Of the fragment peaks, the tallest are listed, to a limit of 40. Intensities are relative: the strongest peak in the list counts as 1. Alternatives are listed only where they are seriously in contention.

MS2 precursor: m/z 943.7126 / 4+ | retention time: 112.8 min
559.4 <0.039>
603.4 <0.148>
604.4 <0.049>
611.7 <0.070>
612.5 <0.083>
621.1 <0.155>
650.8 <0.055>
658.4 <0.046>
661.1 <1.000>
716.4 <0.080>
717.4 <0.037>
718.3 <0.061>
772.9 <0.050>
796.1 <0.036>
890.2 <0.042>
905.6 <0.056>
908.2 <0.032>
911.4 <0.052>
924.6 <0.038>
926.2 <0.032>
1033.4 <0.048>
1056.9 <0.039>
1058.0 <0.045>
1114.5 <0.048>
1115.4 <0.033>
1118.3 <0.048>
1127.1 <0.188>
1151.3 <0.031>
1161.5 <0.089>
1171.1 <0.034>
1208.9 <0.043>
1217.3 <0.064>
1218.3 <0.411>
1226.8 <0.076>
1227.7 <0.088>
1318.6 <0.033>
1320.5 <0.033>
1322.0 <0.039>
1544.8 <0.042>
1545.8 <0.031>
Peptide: (+229.16)-NSQVGSDNSSILLFDSTQESLPPS(+79.97)QDIPAIFR
P(correct): 90%
Molecular formula: C158[13C]4H257N41[15N]O59P | Theoretical neutral mass: 3770.8243 Da | Bonds covered: 9 of 31 | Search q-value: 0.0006
Matched peaks:
559.4 <0.039> b(3)
603.4 <0.148> y(5)
604.4 <0.049> y(5) M+1
611.7 <0.070> y(11)-H3PO4^2
612.5 <0.083> y(10)^2
621.1 <0.155> ?
650.8 <0.055> ?
658.4 <0.046> b(4)
661.1 <1.000> y(11)^2
716.4 <0.080> y(6)
717.4 <0.037> ?
718.3 <0.061> ?
772.9 <0.050> ?
796.1 <0.036> ?
890.2 <0.042> ?
905.6 <0.056> ?
908.2 <0.032> ?
911.4 <0.052> ?
924.6 <0.038> ?
926.2 <0.032> ?
1033.4 <0.048> ?
1056.9 <0.039> ?
1058.0 <0.045> ?
1114.5 <0.048> y(19)^2
1115.4 <0.033> ?
1118.3 <0.048> ?
1127.1 <0.188> ?
1151.3 <0.031> ?
1161.5 <0.089> b(20)-H2O^2 or b(20)-NH3^2
1171.1 <0.034> y(20)^2
1208.9 <0.043> ?
1217.3 <0.064> ?
1218.3 <0.411> ?
1226.8 <0.076> b(21)^2
1227.7 <0.088> y(21)^2
1318.6 <0.033> b(11)
1320.5 <0.033> y(11)
1322.0 <0.039> ?
1544.8 <0.042> b(13)
1545.8 <0.031> b(13) M+1

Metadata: The sample was prepared from Homo sapiens. Conditions of this sample: strain: HEK293T; material: cells; extract: phosphopeptide enrichment (Fe-NTA); fraction: 6. enzyme=trypsin. The instrument in this experiment was Orbitrap Fusion Lumos; ions were fragmented by CID. Fragment tolerance: 0.5 m/z.